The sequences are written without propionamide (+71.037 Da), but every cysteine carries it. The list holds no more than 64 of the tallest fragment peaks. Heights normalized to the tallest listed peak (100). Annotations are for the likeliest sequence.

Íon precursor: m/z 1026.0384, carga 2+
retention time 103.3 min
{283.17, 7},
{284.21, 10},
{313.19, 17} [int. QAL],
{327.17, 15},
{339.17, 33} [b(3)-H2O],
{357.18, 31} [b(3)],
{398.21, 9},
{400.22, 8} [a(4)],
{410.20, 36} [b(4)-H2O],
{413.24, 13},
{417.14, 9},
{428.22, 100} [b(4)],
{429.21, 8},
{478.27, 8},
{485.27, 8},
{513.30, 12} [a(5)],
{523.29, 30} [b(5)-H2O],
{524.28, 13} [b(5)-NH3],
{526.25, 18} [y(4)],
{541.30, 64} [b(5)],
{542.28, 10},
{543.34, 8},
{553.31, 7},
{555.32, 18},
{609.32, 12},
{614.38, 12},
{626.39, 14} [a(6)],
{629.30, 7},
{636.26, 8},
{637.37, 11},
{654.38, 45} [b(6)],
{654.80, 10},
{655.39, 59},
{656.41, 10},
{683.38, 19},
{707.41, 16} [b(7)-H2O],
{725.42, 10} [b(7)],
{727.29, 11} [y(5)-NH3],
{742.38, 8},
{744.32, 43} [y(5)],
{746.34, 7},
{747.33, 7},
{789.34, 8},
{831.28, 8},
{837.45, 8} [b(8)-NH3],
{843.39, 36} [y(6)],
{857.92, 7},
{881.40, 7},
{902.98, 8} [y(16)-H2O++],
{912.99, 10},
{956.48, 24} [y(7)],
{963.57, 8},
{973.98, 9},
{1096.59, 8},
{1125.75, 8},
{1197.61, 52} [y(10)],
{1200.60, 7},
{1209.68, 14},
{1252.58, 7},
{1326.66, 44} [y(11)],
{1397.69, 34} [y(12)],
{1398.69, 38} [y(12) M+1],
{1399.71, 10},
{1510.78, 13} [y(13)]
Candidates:
- EVQALIAEGIALVW[Dioxidation]ESYK | 90%
PTMs: dioxidation on W14
Elemental formula: C94H147N21O30
Monoisotopic mass: 2050.0623 Da
Precursor error: -0.0 ppm
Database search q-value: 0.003
Source protein: Cytoplasmic dynein 1 heavy chain 1 (DYNC1H1, Q14204)
Species: Homo sapiens
Precursor neutral mass: 2050.062 Da

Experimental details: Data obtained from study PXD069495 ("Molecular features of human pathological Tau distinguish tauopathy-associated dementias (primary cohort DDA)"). This one is from Homo sapiens. Sample conditions: material: cerebral cortex; clinical group: chronic traumatic encephalopathy; extract: sarkosyl-insoluble fraction. For digestion, trypsin was used. The instrument in this experiment was timsTOF Pro.